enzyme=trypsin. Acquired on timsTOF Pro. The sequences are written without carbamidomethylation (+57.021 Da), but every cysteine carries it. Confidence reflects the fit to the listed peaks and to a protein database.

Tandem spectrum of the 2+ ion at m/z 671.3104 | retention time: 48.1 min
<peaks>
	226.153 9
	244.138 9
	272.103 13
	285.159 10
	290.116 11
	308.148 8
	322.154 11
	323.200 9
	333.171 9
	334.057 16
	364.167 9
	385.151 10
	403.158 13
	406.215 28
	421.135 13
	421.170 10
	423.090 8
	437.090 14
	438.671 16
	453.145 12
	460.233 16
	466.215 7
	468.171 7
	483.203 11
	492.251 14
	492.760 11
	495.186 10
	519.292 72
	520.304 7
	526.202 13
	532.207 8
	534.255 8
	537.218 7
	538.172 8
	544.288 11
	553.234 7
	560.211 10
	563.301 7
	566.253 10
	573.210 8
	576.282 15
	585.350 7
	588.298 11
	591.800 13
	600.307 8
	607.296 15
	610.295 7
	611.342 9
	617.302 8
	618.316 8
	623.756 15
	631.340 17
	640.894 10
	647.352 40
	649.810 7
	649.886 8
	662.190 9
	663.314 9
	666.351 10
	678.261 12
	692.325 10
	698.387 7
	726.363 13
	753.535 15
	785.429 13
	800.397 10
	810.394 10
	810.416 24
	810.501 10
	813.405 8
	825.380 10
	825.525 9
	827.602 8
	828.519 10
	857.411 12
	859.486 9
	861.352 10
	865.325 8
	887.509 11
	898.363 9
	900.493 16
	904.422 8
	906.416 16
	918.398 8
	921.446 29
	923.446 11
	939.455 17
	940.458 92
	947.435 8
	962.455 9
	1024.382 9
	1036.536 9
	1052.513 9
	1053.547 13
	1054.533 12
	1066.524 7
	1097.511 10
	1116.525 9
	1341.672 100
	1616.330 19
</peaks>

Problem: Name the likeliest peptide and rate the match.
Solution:
1. ECLEYQLVCK [99%]

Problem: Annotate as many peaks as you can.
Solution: 290.116 y2-NH3, 385.151 b3-H2O, 403.158 b3, 406.215 y3, 519.292 y4, 532.207 b4, 647.352 y5, 810.416 y6, 918.398 b7-H2O, 921.446 y7-H2O, 939.455 y7

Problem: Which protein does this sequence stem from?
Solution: Heme-binding protein 1 (soul5l, A0A8C9WRI0, Sander lucioperca), residues 46 to 55.

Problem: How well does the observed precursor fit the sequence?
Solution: The theoretical m/z is 671.3125, which gives an error of -3.1 ppm.